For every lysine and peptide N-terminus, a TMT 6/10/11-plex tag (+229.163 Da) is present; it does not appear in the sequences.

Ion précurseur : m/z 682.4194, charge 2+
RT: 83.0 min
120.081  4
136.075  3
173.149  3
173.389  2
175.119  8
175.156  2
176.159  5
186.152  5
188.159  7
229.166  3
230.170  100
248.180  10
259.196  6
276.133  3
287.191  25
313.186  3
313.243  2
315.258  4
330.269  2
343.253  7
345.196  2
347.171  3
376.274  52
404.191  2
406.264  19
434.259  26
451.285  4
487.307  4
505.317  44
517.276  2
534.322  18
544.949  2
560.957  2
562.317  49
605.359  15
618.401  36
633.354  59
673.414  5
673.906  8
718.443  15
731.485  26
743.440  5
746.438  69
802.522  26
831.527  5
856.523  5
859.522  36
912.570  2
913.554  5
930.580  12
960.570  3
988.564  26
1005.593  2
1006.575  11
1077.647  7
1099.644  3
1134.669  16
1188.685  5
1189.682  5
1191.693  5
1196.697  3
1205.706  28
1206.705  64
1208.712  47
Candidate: GFQALIEK, secure
PTMs: only the fixed ones
Theoretical neutral mass: 1362.8277 Da
Matched intensity: 72%
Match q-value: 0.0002
Protein: phosphatidylinositol-3,5-bisphosphate 3-phosphatase (Mtmr6, Q8MLR7)
Position in protein: 433-440
Taxon: Drosophila melanogaster
What each peak is:
- immonium F, 120.081
- tag ion, 230.170
- a1, 259.196
- internal FQ, 276.133
- b1, 287.191
- internal QAL, 313.186
- internal FQA, 347.171
- y1, 376.274
- a2, 406.264
- b2, 434.259
- y2-H2O, 487.307
- y2, 505.317
- a3, 534.322
- b3, 562.317
- a4, 605.359
- y3, 618.401
- b4, 633.354
- prec-H2O 2+, 673.414
- prec-NH3 2+, 673.906
- a5, 718.443
- y4, 731.485
- b5, 746.438
- y5, 802.522
- a6, 831.527
- b6, 859.522
- y6-H2O, 912.570
- y6-NH3, 913.554
- y6, 930.580
- a7, 960.570
- b7, 988.564
- y7, 1077.647

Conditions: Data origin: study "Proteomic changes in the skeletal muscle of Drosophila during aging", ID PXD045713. Source organism: Drosophila melanogaster. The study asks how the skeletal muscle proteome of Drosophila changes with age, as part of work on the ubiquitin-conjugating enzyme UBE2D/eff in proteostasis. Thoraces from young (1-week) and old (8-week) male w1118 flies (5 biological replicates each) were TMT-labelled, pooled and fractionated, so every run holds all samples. The proteins were cleaved with trypsin. Mass spectrometer Orbitrap Fusion, fragmentation HCD.